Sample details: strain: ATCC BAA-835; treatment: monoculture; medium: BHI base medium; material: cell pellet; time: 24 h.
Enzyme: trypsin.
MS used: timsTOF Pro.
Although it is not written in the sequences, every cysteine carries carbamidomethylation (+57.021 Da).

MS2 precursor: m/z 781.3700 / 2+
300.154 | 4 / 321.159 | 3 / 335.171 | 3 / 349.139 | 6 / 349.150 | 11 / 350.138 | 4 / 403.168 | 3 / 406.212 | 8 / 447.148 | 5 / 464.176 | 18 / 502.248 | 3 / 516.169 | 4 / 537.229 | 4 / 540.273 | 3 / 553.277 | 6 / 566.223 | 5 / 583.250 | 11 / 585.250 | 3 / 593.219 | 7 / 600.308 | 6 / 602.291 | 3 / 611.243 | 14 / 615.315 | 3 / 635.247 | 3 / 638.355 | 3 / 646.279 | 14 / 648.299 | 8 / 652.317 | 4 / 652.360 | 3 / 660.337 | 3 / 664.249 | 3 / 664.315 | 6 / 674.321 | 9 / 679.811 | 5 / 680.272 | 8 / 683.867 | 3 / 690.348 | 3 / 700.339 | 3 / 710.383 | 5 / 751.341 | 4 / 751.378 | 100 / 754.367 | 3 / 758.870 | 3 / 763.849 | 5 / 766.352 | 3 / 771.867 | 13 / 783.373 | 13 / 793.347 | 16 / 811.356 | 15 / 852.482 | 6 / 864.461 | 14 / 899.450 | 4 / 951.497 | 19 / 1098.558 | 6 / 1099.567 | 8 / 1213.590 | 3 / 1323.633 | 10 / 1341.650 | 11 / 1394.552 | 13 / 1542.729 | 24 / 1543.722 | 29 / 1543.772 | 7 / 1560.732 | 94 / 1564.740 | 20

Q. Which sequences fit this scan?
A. YGQDFSIPTFAGMK (prob. 0.99)

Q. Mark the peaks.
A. 335.171 (y3), 406.212 (y4), 553.277 (y5), 751.378 (y7), 864.461 (y8), 951.497 (y9), 1098.558 (y10), 1213.590 (y11), 1341.650 (y12), 349.150 (b3), 464.176 (b4), 611.243 (b5), 811.356 (b7), 1323.633 (y12-H2O), 447.148 (b4-NH3), 680.272 (b6-H2O), 793.347 (b7-H2O), 321.159 (a3), 583.250 (a5), 1099.567 (y10 M+1)

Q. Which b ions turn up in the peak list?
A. b3, b4, b5 and b7.

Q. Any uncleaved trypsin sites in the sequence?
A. No, none.

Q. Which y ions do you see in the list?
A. y3, y4, y5, y7, y8, y9, y10, y11 and y12.